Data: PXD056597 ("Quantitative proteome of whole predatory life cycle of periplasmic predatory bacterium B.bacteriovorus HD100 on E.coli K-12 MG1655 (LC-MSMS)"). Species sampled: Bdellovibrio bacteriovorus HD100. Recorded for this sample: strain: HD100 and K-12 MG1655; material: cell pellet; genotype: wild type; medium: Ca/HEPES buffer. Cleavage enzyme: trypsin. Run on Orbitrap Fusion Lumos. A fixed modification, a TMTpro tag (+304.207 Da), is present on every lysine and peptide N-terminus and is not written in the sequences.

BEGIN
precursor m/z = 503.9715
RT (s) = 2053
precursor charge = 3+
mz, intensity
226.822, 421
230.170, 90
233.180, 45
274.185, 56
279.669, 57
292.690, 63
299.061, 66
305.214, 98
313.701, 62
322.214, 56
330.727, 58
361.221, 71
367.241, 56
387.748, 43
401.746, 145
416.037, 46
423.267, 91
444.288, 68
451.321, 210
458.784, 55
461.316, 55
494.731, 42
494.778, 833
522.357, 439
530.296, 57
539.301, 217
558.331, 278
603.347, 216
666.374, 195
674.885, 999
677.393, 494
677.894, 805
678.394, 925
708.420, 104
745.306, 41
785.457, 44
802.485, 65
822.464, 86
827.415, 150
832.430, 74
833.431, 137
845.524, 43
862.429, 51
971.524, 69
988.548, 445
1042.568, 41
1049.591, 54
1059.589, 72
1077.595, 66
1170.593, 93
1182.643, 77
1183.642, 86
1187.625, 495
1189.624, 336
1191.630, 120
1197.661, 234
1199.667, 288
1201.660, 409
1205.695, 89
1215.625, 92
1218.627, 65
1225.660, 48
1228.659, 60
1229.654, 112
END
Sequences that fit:
  RNINADAK (0.98)
Mods: only the fixed ones
Calculated mass: 1508.8920 Da
Bond coverage: 5 of 7
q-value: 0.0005
Source protein: DM2 domain-containing protein (Bd1337, Q6MNC2)
Residues: 108-115
Species: Bdellovibrio bacteriovorus
Stretches of unproven order: N2-I3, A5-D6
Assigned peaks:
y1	451.321
y2	522.357
y4	708.420
y5	822.464
y7	1049.591
b1	461.316
b4	802.485
b4 2+	401.746
b6	988.548
b6 2+	494.778
b7	1059.589
b7 2+	530.296
b2-NH3	558.331
b2-NH3 2+	279.669
b4-NH3	785.457
b6-NH3	971.524
b7-NH3	1042.568
cleaved tag	305.214